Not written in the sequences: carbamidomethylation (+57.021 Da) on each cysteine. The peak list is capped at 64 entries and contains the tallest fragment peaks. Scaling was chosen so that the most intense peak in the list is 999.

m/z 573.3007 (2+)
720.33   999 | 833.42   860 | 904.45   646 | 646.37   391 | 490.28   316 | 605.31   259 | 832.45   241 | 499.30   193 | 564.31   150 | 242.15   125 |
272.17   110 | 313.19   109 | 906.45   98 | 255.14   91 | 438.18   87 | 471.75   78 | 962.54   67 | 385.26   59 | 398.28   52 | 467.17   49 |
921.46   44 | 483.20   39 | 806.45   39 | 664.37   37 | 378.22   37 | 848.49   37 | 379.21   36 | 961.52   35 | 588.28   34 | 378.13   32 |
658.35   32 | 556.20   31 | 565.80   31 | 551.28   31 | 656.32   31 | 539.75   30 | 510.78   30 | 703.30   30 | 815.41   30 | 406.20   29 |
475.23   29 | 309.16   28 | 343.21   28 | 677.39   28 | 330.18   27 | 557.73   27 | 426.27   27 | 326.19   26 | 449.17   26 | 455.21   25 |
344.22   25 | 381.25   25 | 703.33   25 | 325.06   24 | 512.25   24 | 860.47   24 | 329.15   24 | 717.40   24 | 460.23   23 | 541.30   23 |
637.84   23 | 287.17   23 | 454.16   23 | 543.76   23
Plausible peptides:
- AGLAIDDFAPR	99%
Modifications: none
Elemental formula: C51H80N14O16
Mass error: -0.7 ppm
Bonds covered: 7 of 10
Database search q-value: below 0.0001
Observed mass: 1144.587 Da
Stretches of unproven order: A1-L3, P10-R11
Explained peaks: 242.15: b3; 255.14: y2-NH3; 272.17: y2; 313.19: b4; 326.19: y3-NH3; 343.21: y3; 378.13: int(DDF); 398.28: a5; 426.27: b5; 449.17: int(DDFA); 490.28: y4; 541.30: b6; 588.28: y5-NH3; 605.31: y5; 656.32: b7; 703.30: y6-NH3; 720.33: y6; 815.41: y7-H2O; 833.42: y7; 904.45: y8

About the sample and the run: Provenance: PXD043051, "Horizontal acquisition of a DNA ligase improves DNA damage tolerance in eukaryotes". Organism of origin: Adineta vaga. Conditions of this sample: material: whole animal soluble protein extract. Digestion protease: trypsin. Data were collected on timsTOF Pro.